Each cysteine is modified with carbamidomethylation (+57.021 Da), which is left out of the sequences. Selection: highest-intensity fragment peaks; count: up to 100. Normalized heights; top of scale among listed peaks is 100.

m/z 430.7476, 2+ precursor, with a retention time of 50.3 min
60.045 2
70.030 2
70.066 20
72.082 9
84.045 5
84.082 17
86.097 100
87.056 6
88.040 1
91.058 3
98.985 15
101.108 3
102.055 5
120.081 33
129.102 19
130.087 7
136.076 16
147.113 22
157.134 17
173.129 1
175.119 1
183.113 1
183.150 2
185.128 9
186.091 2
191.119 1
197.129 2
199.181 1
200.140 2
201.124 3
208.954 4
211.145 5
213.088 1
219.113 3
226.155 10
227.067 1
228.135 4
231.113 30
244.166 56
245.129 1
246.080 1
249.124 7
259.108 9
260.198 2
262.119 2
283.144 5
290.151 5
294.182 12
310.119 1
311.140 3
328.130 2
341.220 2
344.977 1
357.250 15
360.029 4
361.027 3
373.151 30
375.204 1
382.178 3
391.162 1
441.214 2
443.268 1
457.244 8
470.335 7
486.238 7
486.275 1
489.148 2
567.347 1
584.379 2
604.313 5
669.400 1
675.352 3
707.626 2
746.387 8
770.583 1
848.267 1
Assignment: EFNLLPK 0.99
Formula: C41H65N9O11
Calculated mass: 859.4804 Da
Precursor error: +0.3 ppm
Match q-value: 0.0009
Precursor neutral mass: 859.481 Da
Order not fixed by the main ion series: E1-F2
Matched peaks: y1 = 147.113, y2 = 244.166, y3 = 357.250, y4 = 470.335, y5 = 584.379, b3 = 391.162, y1-H2O = 129.102, y1-NH3 = 130.087, y2-H2O = 226.155, y5-NH3 = 567.347, b2-H2O = 259.108, b3-H2O = 373.151, b4-H2O = 486.238, a1 = 102.055, a2 = 249.124, internal LP-CO = 183.150, internal NL-CO = 200.140, internal LP = 211.145, internal NL = 228.135, internal FN = 262.119, internal NLL = 341.220, internal FNL = 375.204, immonium P = 70.066, immonium E-H2O = 84.045, immonium K-NH3 = 84.082, immonium L/I = 86.097, immonium N = 87.056, immonium K = 101.108, immonium F = 120.081

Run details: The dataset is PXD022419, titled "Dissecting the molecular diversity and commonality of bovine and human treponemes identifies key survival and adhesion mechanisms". Conditions of this sample: organism: Treponema phagedenis; material: cell pellet. The digesting enzyme was trypsin. The instrument was Q Exactive.